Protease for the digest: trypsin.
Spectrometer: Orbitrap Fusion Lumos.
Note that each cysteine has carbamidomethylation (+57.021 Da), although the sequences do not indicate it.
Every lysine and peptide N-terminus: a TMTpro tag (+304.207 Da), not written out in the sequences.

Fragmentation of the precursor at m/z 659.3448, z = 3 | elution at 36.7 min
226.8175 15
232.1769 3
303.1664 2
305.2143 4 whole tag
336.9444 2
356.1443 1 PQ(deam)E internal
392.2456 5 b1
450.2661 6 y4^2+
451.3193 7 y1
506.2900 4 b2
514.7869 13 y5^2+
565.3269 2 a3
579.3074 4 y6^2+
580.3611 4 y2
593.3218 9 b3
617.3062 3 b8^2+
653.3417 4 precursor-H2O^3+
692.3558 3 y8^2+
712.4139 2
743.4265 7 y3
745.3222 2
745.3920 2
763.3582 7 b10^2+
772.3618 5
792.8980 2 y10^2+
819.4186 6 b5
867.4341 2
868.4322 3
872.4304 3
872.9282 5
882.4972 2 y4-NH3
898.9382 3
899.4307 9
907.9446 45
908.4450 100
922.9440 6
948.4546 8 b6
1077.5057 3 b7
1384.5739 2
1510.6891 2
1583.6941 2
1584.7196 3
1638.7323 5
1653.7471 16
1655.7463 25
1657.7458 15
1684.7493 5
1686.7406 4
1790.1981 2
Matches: {"SNSPQ(deam)EERYEK": "high"}
Theoretical neutral mass: 1975.0144 Da; Mass error: -0.9 ppm; Intensity explained: 27%; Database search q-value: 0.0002; Observed mass: 1975.013 Da